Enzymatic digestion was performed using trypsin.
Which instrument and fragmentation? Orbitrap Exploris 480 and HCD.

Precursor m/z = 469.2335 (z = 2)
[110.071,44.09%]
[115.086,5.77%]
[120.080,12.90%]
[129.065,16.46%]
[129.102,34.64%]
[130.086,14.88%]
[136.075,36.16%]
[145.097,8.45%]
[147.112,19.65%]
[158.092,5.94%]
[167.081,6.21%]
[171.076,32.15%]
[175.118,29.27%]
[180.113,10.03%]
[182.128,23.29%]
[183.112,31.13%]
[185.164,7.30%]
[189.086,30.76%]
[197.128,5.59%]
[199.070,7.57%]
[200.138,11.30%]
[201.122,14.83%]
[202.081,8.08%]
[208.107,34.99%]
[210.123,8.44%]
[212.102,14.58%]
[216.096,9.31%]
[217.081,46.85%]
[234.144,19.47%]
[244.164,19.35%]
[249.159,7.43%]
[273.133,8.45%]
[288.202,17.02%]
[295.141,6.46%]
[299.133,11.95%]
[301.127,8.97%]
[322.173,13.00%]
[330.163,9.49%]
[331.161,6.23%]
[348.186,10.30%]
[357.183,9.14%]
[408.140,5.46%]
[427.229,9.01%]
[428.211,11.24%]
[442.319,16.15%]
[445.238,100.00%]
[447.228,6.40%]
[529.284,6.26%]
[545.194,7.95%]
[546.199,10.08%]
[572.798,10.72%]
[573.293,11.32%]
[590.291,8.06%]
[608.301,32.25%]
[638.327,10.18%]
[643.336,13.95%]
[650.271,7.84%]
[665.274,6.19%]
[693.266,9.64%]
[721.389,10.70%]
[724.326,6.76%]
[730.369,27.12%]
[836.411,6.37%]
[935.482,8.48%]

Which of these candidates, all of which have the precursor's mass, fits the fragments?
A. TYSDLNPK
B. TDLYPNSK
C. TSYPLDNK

The answer is B. Match counts for b and y ions: 3 for A, 9 for B and 3 for C.

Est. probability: 99%
Fragment matches:
129.102  y1-H2O
130.086  y1-NH3
136.075  Y immonium
147.112  y1
189.086  a2
199.070  b2-H2O
217.081  b2
234.144  y2
299.133  internal PNS
330.163  b3
331.161  y3-NH3
348.186  y3
427.229  y4-H2O
428.211  y4-NH3
445.238  y4
608.301  y5
721.389  y6
836.411  y7